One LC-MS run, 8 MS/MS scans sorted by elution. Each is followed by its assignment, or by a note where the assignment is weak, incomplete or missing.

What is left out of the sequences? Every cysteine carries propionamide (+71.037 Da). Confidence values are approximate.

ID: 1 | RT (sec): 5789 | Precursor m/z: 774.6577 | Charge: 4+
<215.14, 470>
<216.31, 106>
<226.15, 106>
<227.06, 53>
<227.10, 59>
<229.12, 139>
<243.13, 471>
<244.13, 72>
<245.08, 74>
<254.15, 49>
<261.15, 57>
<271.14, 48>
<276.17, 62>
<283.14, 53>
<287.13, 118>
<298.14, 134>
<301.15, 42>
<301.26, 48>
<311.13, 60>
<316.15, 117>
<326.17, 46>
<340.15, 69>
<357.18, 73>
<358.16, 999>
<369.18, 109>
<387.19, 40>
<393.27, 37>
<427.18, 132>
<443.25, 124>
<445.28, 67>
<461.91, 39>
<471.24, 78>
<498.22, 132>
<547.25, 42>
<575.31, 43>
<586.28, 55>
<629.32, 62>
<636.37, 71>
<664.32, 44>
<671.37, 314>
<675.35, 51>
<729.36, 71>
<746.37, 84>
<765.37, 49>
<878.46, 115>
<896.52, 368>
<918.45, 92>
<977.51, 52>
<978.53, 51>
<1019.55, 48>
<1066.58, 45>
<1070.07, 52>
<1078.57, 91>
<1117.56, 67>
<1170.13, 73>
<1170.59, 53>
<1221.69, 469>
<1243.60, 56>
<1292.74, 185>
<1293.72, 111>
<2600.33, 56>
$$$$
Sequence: IEDLSAQAQTAAAEQFKAPEVPKPELANK as its M+1 isotope
Chance of being right: 0.90
Other candidates: none close
Backbone bonds with an ion: 12 of 28
Interpreted peaks: 261.15 y2+, 445.28 y4+, 671.37 y6+, 896.52 y8+, 1221.69 y11+, 1292.74 y12+, 1019.55 y19++, 1070.07 y20++, 243.13 b2+, 358.16 b3+, 471.24 b4+, 629.32 b6+, 244.13 y2-NH3+, 340.15 b3-H2O+, 215.14 a2+, 443.25 a4+, 226.15 internal PK, 227.06 internal ED-H2O, 227.10 internal PE, 229.12 internal DL, 245.08 internal ED, 271.14 internal AQA, 276.17 internal FK, 283.14 internal AQT-H2O, 287.13 internal SAQ, 298.14 internal APE, 301.15 internal AQT, 316.15 internal DLS, 326.17 internal PEV, 387.19 internal DLSA

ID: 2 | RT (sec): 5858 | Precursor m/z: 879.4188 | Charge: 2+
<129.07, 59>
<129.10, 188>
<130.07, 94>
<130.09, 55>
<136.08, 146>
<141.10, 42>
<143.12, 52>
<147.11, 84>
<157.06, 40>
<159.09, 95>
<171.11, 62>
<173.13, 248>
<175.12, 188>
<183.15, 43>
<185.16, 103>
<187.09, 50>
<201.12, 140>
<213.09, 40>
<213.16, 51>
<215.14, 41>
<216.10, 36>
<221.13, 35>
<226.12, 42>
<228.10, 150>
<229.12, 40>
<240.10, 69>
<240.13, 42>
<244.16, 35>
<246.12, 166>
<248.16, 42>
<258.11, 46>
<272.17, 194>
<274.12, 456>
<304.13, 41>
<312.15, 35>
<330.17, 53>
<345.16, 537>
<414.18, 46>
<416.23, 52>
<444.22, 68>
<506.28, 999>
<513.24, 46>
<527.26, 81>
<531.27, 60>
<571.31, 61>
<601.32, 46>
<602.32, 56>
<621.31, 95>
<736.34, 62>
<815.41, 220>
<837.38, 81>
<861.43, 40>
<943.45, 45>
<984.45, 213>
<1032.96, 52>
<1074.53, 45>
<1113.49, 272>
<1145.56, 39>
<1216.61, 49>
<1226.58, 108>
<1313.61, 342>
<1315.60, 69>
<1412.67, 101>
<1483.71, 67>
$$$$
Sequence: SWAVSIEFTDDPHPR as its M+1 isotope
Chance of being right: 0.99
Other candidates: none close
Backbone bonds with an ion: 12 of 14
Interpreted peaks: 175.12 y1+, 272.17 y2+, 506.28 y4+, 621.31 y5+, 736.34 y6+, 837.38 y7+, 984.45 y8+, 1113.49 y9+, 1226.58 y10+, 1313.61 y11+, 1412.67 y12+, 1483.71 y13+, 274.12 b2+, 345.16 b3+, 444.22 b4+, 513.24 b5-H2O+, 246.12 a2+, 416.23 a4+, 143.12 internal AV-CO, 171.11 internal AV, 173.13 internal SI-CO, 201.12 internal SI, 213.09 internal DP, 312.15 internal SIE-H2O, 330.17 internal SIE, 159.09 immonium W

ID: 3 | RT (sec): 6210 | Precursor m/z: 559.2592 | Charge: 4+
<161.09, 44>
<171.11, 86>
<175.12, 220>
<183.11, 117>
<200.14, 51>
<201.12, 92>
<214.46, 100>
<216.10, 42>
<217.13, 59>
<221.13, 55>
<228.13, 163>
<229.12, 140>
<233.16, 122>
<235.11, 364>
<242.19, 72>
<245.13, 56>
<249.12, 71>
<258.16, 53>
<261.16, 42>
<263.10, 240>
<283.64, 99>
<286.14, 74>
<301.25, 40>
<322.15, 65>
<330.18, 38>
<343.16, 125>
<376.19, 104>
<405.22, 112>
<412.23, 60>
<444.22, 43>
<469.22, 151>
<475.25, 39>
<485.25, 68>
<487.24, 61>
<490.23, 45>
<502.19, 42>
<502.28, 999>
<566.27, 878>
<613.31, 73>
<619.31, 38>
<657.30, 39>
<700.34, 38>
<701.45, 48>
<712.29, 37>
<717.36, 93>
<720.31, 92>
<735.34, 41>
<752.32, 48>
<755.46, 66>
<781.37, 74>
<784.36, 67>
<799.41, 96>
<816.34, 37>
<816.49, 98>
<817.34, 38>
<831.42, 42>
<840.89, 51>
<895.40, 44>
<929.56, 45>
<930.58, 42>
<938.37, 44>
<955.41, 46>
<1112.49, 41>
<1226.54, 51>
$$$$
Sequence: GGLDFLKDDENINSQPFM[+15.9949]R with a sodium ion in place of a proton (+21.982 Da); the site is not settled
Chance of being right: 0.90
Other candidates: none close
Interpreted peaks: 175.12 y1+, 322.15 y2+, 469.22 y3+, 566.27 y4+, 283.64 y4++, 781.37 y6+, 895.40 y7+, 752.32 y12++, 228.13 b3+, 343.16 b4+, 490.23 b5+, 1112.49 b10+, 1226.54 b11+, 258.16 y2-CH4SO+, 405.22 y3-CH4SO+, 502.28 y4-CH4SO+, 717.36 y6-CH4SO+, 720.31 y12-CH4SO++, 200.14 a3+, 286.14 internal GLD, 376.19 internal LDF

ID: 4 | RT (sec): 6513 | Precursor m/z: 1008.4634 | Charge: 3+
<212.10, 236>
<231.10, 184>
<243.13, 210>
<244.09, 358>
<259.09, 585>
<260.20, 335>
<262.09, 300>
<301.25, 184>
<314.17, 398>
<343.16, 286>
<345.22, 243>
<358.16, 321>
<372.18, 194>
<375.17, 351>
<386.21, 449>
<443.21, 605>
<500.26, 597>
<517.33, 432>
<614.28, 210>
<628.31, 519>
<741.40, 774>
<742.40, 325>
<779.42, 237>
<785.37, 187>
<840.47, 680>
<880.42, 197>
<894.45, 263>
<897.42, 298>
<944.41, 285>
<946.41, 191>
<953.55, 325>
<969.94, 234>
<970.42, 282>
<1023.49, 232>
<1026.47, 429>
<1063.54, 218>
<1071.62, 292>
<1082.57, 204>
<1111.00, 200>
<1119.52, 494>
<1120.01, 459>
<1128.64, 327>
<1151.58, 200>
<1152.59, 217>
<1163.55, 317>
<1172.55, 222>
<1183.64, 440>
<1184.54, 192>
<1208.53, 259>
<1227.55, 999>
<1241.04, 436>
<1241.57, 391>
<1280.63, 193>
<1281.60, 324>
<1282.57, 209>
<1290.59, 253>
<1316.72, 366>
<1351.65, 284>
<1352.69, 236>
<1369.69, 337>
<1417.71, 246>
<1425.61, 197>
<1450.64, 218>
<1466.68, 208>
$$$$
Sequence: ALEEVNEWLDDNQDAEKEDFDEKLK as its M+1 isotope
Chance of being right: 0.98
Other candidates: none close
Backbone bonds with an ion: 15 of 24
Interpreted peaks: 260.20 y2+, 517.33 y4+, 779.42 y6+, 894.45 y7+, 1023.49 y8+, 1151.58 y9+, 1280.63 y10+, 1351.65 y11+, 1466.68 y12+, 969.94 y16++, 1026.47 y17++, 1119.52 y18++, 1241.04 y20++, 1290.59 y21++, 314.17 b3+, 443.21 b4+, 785.37 b7+, 1111.00 y18-NH3++, 1281.60 y21-H2O++, 343.16 internal EVN, 358.16 internal EEV, 372.18 internal LEE, 1152.59 y9+ 13C

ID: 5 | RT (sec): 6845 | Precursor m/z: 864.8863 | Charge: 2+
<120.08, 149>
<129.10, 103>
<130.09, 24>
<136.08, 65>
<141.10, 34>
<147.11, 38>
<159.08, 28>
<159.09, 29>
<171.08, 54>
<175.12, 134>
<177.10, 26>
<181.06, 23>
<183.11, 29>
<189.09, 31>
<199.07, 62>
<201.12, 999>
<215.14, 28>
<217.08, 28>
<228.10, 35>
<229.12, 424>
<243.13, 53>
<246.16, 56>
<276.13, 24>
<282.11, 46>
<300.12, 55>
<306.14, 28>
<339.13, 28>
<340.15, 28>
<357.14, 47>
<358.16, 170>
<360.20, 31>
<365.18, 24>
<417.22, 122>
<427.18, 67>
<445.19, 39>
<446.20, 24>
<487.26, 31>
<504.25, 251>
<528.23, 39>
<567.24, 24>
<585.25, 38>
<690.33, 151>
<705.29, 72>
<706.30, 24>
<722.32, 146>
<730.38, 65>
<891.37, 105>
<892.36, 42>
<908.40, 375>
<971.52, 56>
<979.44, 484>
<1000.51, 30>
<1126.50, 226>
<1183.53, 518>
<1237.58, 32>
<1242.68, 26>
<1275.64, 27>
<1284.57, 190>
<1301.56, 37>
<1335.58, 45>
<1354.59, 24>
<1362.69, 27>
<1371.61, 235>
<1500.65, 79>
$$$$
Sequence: DIESTGFAWW[+31.9898]SGNAR
Chance of being right: 0.80
Other candidates: DIESTGFAW[+31.9898]WSGNAR, probability 0.10
The peaks do not settle the modification site.
Interpreted peaks for the first candidate: 175.12 y1+, 246.16 y2+, 360.20 y3+, 417.22 y4+, 504.25 y5+, 722.32 y6+, 908.40 y7+, 979.44 y8+, 1126.50 y9+, 1183.53 y10+, 1284.57 y11+, 1371.61 y12+, 1500.65 y13+, 229.12 b2+, 358.16 b3+, 445.19 b4+, 705.29 y6-NH3+, 891.37 y7-NH3+, 340.15 b3-H2O+, 427.18 b4-H2O+, 528.23 b5-H2O+, 585.25 b6-H2O+, 201.12 a2+, 159.08 internal TG, 171.08 internal ST-H2O, 189.09 internal ST, 199.07 internal ES-H2O, 215.14 internal IE-CO, 217.08 internal ES, 243.13 internal IE, 276.13 internal GFA, 306.14 internal TGF, 120.08 immonium F, 159.09 immonium W

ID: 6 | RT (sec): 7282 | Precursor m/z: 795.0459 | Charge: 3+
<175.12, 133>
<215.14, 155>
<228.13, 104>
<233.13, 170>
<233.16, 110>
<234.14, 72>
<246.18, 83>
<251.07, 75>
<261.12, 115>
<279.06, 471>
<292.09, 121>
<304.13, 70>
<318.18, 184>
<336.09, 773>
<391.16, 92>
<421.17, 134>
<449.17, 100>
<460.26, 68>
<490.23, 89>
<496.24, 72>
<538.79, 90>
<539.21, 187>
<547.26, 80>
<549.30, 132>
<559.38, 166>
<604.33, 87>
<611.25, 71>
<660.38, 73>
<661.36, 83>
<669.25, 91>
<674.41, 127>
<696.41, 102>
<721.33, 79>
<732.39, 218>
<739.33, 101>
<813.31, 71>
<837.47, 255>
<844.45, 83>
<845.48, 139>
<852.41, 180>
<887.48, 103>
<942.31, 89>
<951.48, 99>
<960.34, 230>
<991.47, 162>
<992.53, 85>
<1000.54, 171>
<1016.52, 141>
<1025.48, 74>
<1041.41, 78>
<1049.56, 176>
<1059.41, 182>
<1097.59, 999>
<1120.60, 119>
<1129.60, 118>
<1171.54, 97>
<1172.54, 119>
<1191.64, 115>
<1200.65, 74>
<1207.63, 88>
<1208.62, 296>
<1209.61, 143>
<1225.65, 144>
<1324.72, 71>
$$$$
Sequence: M[+31.9898]DGIGYSGM[+15.9949]VVQPYYDSLLVK
Chance of being right: 0.90
Other candidates: none close
Backbone bonds with an ion: 14 of 20
Interpreted peaks: 246.18 y2+, 559.38 y5+, 674.41 y6+, 837.47 y7+, 1000.54 y8+, 1097.59 y9+, 549.30 y9++, 1225.65 y10+, 1324.72 y11+, 279.06 b2+, 336.09 b3+, 449.17 b4+, 669.25 b6+, 813.31 b8+, 960.34 b9+, 1059.41 b10+, 1207.63 y10-H2O+, 1208.62 y10-NH3+, 604.33 y10-H2O++, 1041.41 b10-H2O+, 251.07 a2+, 421.17 a4+, 228.13 internal VQ, 233.13 internal PY-CO, 261.12 internal PY, 292.09 internal SGM[+15.9949], 304.13 internal GM[+15.9949]V, 391.16 internal SGM[+15.9949]V, 539.21 internal PYYD, 739.33 internal PYYDSL

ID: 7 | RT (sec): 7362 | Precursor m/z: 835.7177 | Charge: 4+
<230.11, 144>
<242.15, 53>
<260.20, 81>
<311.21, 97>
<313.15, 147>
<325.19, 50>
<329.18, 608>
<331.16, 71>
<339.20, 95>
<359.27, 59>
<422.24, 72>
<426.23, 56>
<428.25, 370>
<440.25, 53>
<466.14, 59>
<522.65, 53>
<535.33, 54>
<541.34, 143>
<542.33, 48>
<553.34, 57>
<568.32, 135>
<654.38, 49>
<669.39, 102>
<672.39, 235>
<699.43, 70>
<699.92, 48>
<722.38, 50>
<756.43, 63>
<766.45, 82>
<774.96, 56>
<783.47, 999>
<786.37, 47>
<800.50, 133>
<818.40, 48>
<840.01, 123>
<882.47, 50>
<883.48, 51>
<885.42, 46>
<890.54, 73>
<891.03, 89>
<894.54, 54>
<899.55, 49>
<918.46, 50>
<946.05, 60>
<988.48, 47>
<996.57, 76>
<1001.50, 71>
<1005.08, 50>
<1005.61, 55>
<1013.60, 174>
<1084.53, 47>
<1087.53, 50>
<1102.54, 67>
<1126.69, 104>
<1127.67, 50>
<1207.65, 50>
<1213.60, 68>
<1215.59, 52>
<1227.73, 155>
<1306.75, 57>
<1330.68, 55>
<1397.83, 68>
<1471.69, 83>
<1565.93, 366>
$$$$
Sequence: TNIVIQSTSGTEVTQTIPAGLTINVKPTDVIK as its M+1 isotope
Chance of being right: 0.99
Other candidates: none close
Backbone bonds with an ion: 18 of 31
Interpreted peaks: 260.20 y2+, 359.27 y3+, 672.39 y6+, 800.50 y7+, 899.55 y8+, 1013.60 y9+, 1126.69 y10+, 1227.73 y11+, 1397.83 y13+, 1565.93 y15+, 783.47 y15++, 522.65 y15+++, 840.01 y16++, 890.54 y17++, 1005.08 y19++, 329.18 b3+, 428.25 b4+, 541.34 b5+, 669.39 b6+, 756.43 b7+, 1330.68 b13+, 654.38 y6-H2O+, 996.57 y9-NH3+, 774.96 y15-NH3++, 946.05 y18-NH3++, 1213.60 b12-H2O+, 230.11 internal TQ, 242.15 internal IQ, 313.15 internal TQT-H2O, 331.16 internal TQT, 339.20 internal IPAG, 440.25 internal QTIP, 553.34 internal PAGLTI

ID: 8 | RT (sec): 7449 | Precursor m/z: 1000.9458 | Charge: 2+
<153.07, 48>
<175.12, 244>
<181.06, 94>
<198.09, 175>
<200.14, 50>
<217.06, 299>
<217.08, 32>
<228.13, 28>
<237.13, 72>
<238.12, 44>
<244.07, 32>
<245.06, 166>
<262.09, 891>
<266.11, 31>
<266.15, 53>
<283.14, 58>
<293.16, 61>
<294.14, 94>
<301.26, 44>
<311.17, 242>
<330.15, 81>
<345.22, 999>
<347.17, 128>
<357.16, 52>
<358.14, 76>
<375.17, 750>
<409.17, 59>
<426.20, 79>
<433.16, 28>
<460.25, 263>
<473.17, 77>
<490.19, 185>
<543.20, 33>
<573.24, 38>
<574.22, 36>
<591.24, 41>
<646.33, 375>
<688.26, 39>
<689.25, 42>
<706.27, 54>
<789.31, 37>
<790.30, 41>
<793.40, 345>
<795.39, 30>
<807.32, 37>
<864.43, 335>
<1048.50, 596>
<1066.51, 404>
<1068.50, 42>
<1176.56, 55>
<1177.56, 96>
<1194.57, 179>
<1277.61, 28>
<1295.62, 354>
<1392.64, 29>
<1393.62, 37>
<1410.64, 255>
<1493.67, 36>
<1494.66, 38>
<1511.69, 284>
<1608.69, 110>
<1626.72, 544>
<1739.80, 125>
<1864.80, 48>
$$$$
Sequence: M[+15.9949]NIDTDTQW[+15.9949]AFWDGLR
Chance of being right: 0.90
Other candidates: none close
Backbone bonds with an ion: 13 of 15
Interpreted peaks: 175.12 y1+, 345.22 y3+, 460.25 y4+, 646.33 y5+, 793.40 y6+, 864.43 y7+, 1066.51 y8+, 1194.57 y9+, 1295.62 y10+, 1410.64 y11+, 1511.69 y12+, 1626.72 y13+, 1739.80 y14+, 262.09 b2+, 375.17 b3+, 490.19 b4+, 591.24 b5+, 706.27 b6+, 807.32 b7+, 1048.50 y8-H2O+, 1176.56 y9-H2O+, 1277.61 y10-H2O+, 1392.64 y11-H2O+, 1393.62 y11-NH3+, 1493.67 y12-H2O+, 1494.66 y12-NH3+, 1608.69 y13-H2O+, 198.09 b2-CH4SO+, 244.07 b2-H2O+, 245.06 b2-NH3+, 311.17 b3-CH4SO+, 357.16 b3-H2O+, 358.14 b3-NH3+, 426.20 b4-CH4SO+, 473.17 b4-NH3+, 573.24 b5-H2O+, 574.22 b5-NH3+, 688.26 b6-H2O+, 689.25 b6-NH3+, 789.31 b7-H2O+, 790.30 b7-NH3+, 347.17 a3+, 200.14 internal NI-CO, 217.08 internal DT, 228.13 internal NI, 433.16 internal DTDT

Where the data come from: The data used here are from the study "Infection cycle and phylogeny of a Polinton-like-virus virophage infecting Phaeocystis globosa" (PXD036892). Sample details: method: Q Exactive HF. Protease: trypsin. Note that fragmentation was by HCD.